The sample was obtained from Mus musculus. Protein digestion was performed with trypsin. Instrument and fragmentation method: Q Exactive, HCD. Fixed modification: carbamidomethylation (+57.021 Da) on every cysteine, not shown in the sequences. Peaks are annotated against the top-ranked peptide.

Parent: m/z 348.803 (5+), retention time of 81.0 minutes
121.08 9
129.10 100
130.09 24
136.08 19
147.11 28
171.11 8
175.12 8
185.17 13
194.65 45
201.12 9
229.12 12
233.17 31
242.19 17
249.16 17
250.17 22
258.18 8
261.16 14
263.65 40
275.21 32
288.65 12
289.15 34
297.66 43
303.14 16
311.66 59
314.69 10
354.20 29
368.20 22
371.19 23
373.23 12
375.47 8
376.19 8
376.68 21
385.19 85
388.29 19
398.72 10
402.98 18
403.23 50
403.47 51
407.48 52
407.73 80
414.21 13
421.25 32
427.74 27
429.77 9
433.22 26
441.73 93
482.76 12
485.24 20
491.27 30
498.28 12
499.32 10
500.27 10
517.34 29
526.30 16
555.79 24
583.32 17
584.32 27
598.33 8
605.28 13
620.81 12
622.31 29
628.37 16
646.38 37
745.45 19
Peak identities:
| m/z | ion |
|---|---|
| 147.11 | y1 +K |
| 275.21 | y2 +K |
| 388.29 | y3 +L |
| 194.65 | y3(2+) |
| 517.34 | y4 +E |
| 646.38 | y5 +E |
| 745.45 | y6 +V |
| 373.23 | y6(2+) |
| 429.77 | y7(2+) +L |
| 598.33 | b5 |
| 368.20 | b6(2+) +H |
| 441.73 | b7(2+) +F |
| 498.28 | b8(2+) +L |
| 129.10 | y1-H2O |
| 130.09 | y1-NH3 |
| 258.18 | y2-NH3 |
| 499.32 | y4-H2O |
| 250.17 | y4-H2O(2+) |
| 628.37 | y5-H2O |
| 314.69 | y5-H2O(2+) |
| 421.25 | y7-NH3(2+) |
| 433.22 | b7-NH3(2+) |
| 414.21 | internal QRE |
| 485.24 | internal QREA |
| 500.27 | internal EELK |
Top hit: IQREAHFLVEELKK
Reliability: high
Chemical formula: C79H130N22O22
Share of listed intensity explained: 40%
Cleavages seen: 9 of 13
Source protein: Cytochrome P450 2E1 (Cyp2e1, Q05421)
Residues: 147-160
Species: Mus musculus